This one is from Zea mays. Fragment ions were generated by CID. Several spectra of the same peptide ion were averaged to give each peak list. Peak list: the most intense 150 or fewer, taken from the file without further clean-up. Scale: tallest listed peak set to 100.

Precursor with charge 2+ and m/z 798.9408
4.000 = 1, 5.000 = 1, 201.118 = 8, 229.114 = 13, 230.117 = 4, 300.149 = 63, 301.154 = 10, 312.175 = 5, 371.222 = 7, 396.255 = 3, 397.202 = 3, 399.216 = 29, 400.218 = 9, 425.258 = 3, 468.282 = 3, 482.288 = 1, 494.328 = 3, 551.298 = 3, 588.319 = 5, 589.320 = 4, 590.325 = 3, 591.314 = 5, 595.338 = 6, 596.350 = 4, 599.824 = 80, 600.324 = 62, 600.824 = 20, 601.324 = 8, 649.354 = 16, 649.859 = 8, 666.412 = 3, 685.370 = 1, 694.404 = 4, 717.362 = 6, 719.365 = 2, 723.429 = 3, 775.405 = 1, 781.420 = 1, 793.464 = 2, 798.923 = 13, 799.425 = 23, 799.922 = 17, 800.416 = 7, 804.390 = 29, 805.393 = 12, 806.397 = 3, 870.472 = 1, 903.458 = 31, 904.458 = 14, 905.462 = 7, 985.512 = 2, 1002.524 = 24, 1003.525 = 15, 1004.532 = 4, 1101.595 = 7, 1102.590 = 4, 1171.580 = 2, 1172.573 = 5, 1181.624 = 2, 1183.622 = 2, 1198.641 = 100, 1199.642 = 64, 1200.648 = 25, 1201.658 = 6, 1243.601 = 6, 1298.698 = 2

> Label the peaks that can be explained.
312.175 y2 +HR
425.258 y3 +L
588.319 y4 +Y
717.362 y5 +E
804.390 y6 +S
903.458 y7 +V
1002.524 y8 +V
1101.595 y9 +V
551.298 y9^2+
1198.641 y10 +P
599.824 y10^2+
649.354 y11^2+ +V
229.114 b2 +DL
300.149 b3 +A
399.216 b4 +V
595.338 b6 +PV
694.404 b7 +V
793.464 b8 +V
985.512 y8-NH3
1181.624 y10-NH3
591.314 y10-NH3^2+
201.118 a2
371.222 a4
666.412 a7
798.923 prec^2+
482.288 internal-PVVVS
230.117 b2 iso1
301.154 b3 iso1
400.218 b4 iso1
596.350 b6 iso1
600.324 y10^2+ iso1
600.824 y10^2+ iso2
601.324 y10^2+ iso3
649.859 y11^2+ iso1
799.425 prec^2+ iso1
799.922 prec^2+ iso2
800.416 prec^2+ iso3
805.393 y6 iso1
806.397 y6 iso2
904.458 y7 iso1
905.462 y7 iso2
1003.525 y8 iso1
1004.532 y8 iso2
1102.590 y9 iso1
1199.642 y10 iso1
1200.648 y10 iso2
1201.658 y10 iso3

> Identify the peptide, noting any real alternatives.
DLAVPVVVSEYLHR
Match probability: 99%
Close rivals: none

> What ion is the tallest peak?
The peak at m/z 1198.641 is y10: the last 10 residues (PVVVSEYLHR), charge 1+.

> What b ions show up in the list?
b2, b3, b4, b6, b7 and b8.

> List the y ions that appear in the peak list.
y2, y3, y4, y5, y6, y7, y8, y9, y10 and y11.